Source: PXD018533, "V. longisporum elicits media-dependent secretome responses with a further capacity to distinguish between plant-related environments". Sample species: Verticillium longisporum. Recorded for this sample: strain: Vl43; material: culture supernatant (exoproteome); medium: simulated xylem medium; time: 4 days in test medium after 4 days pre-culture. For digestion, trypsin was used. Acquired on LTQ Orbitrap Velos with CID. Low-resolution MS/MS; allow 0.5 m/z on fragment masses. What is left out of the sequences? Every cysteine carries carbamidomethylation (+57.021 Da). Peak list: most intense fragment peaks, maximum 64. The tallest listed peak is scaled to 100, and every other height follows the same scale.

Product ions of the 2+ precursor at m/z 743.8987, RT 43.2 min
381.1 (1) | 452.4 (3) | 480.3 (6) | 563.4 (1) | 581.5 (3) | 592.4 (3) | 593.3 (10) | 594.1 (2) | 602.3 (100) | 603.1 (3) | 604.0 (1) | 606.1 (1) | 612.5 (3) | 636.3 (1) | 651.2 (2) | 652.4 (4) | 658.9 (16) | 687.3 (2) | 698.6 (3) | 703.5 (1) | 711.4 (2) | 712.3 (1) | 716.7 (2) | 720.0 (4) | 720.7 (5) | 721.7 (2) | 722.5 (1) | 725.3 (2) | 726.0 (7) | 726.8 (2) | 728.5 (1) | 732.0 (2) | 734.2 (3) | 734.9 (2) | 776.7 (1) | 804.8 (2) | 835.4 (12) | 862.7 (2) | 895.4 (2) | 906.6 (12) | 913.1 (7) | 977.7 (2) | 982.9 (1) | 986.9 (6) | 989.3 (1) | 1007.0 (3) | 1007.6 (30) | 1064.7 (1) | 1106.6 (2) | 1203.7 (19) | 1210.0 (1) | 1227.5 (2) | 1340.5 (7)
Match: LGLPVTADQNW(diox)IK
Confidence in the match: 0.85
Mods: dioxidation on W11
Molecular formula: C67H107N17O21
Precursor error: +0.1 ppm
Explained intensity: 71%
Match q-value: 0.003
Measured neutral mass: 1485.783 Da
Stretches of unproven order: L1-G2, D8-Q9, N10-K13
Ions assigned:
452.4: a(5)
480.3: b(5)
581.5: b(6)
592.4: y(4)
593.3: y(10)-H2O²⁺
602.3: y(10)²⁺
652.4: b(7)
658.9: y(11)²⁺
734.9: prec-H2O²⁺
835.4: y(6)
895.4: b(9)
906.6: y(7)
1007.6: y(8)
1106.6: y(9)
1203.7: y(10)